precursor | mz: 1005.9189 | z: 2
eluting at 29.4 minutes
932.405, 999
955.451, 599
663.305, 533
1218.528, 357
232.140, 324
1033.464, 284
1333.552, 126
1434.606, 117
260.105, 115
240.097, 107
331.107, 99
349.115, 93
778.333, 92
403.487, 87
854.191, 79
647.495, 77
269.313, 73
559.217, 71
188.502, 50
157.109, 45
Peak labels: 232.140 = y2 +GR, 663.305 = y6, 778.333 = y7 +D, 932.405 = y9 +PG, 1033.464 = y10 +T, 1218.528 = y12 +GQ, 1333.552 = y13 +D, 1434.606 = y14 +T, 349.115 = b3 +TSC(+57.02), 157.109 = y1-18, 331.107 = b3-18, 559.217 = b5-18, 260.105 = internal C(+57.02)V
Peptide call: TSC(+57.02)VETDGQTPGDSQTDGR 99%
Chemical formula: C76H123N25O37S
Theoretical neutral mass: 2009.8232 Da
Bonds covered: 9 of 18
Source protein: von Willebrand factor (vwf, A0ABM3CDC4)
Residues: 2573-2591
Order not shown by the fragments: T1-C3, V4-E5, G8-Q9, P11-G12, S14-D17, G18-R19

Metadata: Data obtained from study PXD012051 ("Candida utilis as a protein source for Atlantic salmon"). The biological source of the sample is Salmo salar. Sample details: material: blood plasma. The protease used was trypsin. Analysis was carried out on Q Exactive.